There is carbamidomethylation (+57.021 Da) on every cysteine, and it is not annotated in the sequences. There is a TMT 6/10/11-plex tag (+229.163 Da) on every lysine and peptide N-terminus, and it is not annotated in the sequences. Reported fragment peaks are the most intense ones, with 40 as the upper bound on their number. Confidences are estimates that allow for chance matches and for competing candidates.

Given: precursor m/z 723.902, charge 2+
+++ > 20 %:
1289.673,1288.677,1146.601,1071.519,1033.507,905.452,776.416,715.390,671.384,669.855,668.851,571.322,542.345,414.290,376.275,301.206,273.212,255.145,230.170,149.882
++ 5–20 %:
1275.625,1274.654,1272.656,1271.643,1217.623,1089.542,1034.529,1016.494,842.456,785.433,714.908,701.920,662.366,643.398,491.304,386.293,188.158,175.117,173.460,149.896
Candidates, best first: {"AIQENGNDK": "firm"}
Modifications: only the fixed ones | Elemental formula: C55[13C]8H105N15[15N]2O21 | Share of listed intensity explained: 56% | Order taken from the database: none
Peak assignments:
230.17  cleaved tag
376.28  y(1)
301.21  b(1)
414.29  b(2)
715.39  prec-NH3 2+
1071.52  b(8)
776.42  y(5)
1033.51  y(7)
671.38  b(4)
1146.60  y(8)
905.45  y(6)
542.35  b(3)
273.21  a(1)
1016.49  y(7)-NH3
662.37  y(4)
491.30  y(2)
785.43  b(5)
842.46  b(6)
386.29  a(2)
643.40  a(4)

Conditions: The sample originates from Arabidopsis thaliana. The digest was prepared with trypsin. The instrument in this experiment was Q Exactive; ions were fragmented by HCD.